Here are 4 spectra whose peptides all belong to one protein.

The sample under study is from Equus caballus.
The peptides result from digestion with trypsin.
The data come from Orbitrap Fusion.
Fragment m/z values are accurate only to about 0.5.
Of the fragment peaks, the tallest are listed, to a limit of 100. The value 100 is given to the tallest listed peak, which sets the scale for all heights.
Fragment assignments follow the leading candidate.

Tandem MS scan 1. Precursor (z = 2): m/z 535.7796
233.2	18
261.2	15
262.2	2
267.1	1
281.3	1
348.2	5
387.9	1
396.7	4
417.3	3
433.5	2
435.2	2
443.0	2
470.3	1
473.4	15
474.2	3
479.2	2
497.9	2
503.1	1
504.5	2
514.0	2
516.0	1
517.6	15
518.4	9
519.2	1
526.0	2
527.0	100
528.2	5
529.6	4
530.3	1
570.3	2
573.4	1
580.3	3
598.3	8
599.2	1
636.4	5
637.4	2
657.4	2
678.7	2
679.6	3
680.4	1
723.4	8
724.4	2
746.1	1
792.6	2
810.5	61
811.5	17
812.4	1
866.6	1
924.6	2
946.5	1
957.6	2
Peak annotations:
233.2  a(2)
261.2  b(2)
348.2  b(3)
396.7  y(7)-H2O++
417.3  b(4)-H2O
473.4  y(4)
474.2  y(4) M+1
479.2  y(8)++
527.0  precursor-H2O++
580.3  b(5)-H2O
598.3  b(5)
599.2  b(5) M+1
636.4  y(5)
637.4  y(5) M+1
723.4  y(6)
724.4  y(6) M+1
810.5  y(7)
811.5  y(7) M+1
957.6  y(8)
Call: LFSSYPQTK (confidence 99%)

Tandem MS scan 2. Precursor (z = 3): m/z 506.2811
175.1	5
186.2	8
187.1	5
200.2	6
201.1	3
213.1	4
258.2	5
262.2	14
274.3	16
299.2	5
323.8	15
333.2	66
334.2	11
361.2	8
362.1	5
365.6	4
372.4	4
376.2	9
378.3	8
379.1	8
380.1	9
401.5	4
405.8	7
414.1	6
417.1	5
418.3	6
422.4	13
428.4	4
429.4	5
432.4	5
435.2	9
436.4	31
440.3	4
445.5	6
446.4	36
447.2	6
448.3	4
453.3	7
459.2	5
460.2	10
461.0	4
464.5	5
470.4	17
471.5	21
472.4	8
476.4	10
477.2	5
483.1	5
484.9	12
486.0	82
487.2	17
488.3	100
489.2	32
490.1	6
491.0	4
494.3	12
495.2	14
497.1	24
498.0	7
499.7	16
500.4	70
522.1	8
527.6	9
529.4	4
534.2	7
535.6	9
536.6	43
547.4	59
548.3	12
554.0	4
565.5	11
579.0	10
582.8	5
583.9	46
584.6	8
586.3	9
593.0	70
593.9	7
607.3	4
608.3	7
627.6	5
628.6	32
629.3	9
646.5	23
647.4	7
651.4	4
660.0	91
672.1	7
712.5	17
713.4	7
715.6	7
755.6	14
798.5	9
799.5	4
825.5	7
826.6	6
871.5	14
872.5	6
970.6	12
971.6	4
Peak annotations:
175.1  y(1)
262.2  y(2)
274.3  y(5)++
323.8  y(6)++
333.2  y(3)
380.1  b(6)++ or y(7)++
436.4  b(7)++
446.4  y(4)
447.2  y(4) M+1
486.0  b(8)++
500.4  precursor-H2O+++
529.4  y(5)-H2O
536.6  b(9)++
547.4  y(5)
548.3  y(5) M+1
583.9  b(10)-H2O++
593.0  b(10)++
628.6  b(11)++
646.5  y(6)
647.4  y(6) M+1
871.5  b(7)
970.6  b(8)
971.6  b(8) M+1
Call: FLSHC(cam)LLVTLASR (confidence 99%)

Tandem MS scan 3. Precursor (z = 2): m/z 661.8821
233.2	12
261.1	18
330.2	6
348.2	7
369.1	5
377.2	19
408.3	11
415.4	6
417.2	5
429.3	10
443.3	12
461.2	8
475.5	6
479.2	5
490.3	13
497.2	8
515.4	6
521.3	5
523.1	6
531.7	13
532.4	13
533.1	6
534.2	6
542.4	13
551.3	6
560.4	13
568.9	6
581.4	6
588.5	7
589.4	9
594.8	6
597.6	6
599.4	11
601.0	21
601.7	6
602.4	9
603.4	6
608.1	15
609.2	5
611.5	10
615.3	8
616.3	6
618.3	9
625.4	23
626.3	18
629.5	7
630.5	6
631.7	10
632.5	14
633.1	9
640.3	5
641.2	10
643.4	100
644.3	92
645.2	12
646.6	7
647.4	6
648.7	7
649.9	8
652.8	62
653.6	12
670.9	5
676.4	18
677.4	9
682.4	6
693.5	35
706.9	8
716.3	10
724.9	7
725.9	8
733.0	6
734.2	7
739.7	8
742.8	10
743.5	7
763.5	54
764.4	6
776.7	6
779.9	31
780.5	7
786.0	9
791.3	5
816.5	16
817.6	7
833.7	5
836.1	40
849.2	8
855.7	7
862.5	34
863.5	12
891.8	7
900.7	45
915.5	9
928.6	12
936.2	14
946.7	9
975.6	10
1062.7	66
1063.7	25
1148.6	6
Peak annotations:
233.2  a(2)
261.1  b(2)
330.2  b(3)-H2O
348.2  b(3)
377.2  y(3)
443.3  b(4)-H2O
461.2  b(4)
490.3  y(4)
532.4  a(5)
542.4  b(5)-H2O
560.4  b(5)
588.5  y(11)++
589.4  y(5)
629.5  b(6)-H2O
647.4  b(6)
652.8  precursor-H2O++
676.4  y(6)
677.4  y(6) M+1
763.5  y(7)
764.4  y(7) M+1
862.5  y(8)
863.5  y(8) M+1
928.6  b(9)-H2O
946.7  b(9)
975.6  y(9)
1062.7  y(10)
1063.7  y(10) M+1
Call: FLSIVSSVLTEK (confidence 99%)

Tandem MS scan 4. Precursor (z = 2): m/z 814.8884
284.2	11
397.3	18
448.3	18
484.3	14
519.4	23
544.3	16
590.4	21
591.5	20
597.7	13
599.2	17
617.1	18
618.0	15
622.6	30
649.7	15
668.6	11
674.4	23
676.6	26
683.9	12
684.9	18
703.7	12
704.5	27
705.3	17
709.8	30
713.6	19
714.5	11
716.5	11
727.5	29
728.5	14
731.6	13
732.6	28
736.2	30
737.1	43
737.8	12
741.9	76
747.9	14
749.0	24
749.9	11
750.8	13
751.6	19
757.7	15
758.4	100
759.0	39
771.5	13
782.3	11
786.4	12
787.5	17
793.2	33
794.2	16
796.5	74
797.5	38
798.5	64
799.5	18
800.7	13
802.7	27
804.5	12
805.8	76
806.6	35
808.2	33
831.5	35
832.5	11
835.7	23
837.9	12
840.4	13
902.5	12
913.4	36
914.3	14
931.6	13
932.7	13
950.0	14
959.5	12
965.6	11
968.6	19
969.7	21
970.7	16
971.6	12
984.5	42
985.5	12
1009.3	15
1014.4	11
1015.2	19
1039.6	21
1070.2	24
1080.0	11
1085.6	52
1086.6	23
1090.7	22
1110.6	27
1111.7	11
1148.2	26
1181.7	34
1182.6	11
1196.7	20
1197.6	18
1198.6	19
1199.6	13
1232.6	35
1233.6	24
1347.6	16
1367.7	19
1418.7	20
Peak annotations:
397.3  b(4)
448.3  y(3)
519.4  y(4)
544.3  b(5)
590.4  y(5)
617.1  y(11)++
674.4  y(12)++
709.8  y(13)++
716.5  b(7)
727.5  y(6)
728.5  y(6) M+1
741.9  b(14)++
758.4  y(14)++
798.5  y(7)
799.5  y(7) M+1
805.8  precursor-H2O++
831.5  b(8)
832.5  b(8) M+1
902.5  b(9)
913.4  y(8)
914.3  y(8) M+1
984.5  y(9)
985.5  y(9) M+1
1039.6  b(10)
1085.6  y(10)
1086.6  y(10) M+1
1110.6  b(11)
1111.7  b(11) M+1
1181.7  b(12)
1182.6  b(12) M+1
1232.6  y(11)
1233.6  y(11) M+1
1347.6  y(12)
1367.7  b(13)
1418.7  y(13)
Call: LPADFTADAHAAWDK (confidence 99%)

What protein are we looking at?
Hemoglobin subunit zeta (HBZ1, P13787).

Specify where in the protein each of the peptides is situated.
LFSSYPQTK (33-41), FLSHCLLVTLASR (101-113), LPADFTADAHAAWDK (114-128), FLSIVSSVLTEK (129-140).

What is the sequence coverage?
Of 142 residues, they cover 49 (35%).